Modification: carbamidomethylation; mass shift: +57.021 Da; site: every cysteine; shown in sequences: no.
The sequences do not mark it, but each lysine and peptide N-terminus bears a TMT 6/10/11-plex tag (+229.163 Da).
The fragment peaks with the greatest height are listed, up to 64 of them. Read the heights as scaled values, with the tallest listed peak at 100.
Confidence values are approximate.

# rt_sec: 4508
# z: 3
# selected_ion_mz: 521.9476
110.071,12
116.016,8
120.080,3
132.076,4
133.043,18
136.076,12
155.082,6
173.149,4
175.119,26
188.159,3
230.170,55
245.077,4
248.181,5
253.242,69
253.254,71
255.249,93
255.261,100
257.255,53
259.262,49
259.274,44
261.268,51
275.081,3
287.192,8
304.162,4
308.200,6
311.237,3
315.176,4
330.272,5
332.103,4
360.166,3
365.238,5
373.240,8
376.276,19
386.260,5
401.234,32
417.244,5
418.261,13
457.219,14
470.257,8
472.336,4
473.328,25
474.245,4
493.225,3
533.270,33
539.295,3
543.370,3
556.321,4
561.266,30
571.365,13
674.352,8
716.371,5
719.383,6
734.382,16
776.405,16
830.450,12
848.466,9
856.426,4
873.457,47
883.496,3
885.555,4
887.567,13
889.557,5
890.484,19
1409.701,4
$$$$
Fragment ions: y1+ +R = 175.119, y2+ +E = 304.162, y3+ +I = 417.244, y7+ = 890.484, b1+ +G = 287.192, b2+ +N = 401.234, b3+ +C = 561.266, b4+ +L = 674.352, y4-NH3+ = 556.321, y5-NH3+ = 719.383, y6-NH3+ = 776.405, y7-NH3+ = 873.457, a2+ = 373.240, a3+ = 533.270, internal PGYR = 474.245, internal PGYRIE = 716.371, imm(C(cam)) = 133.043, imm(Y) = 136.076, tag ion = 230.170
Likeliest peptide: GNCLPGYRIER, 99%
Modified residues: only the fixed ones
Calculated monoisotopic mass: 1562.8190 Da
Precursor error: +1.2 ppm
Intensity explained: 30%
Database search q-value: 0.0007
Protein's organism: Mytilus galloprovincialis
Precursor neutral mass: 1562.821 Da
Residues the ladder does not order: P5-R8

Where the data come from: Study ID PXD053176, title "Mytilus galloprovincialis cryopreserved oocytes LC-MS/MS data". Source organism: Mytilus galloprovincialis. Proteins were proteolysed with trypsin. Tandem mass spectra were obtained on LTQ Orbitrap Elite.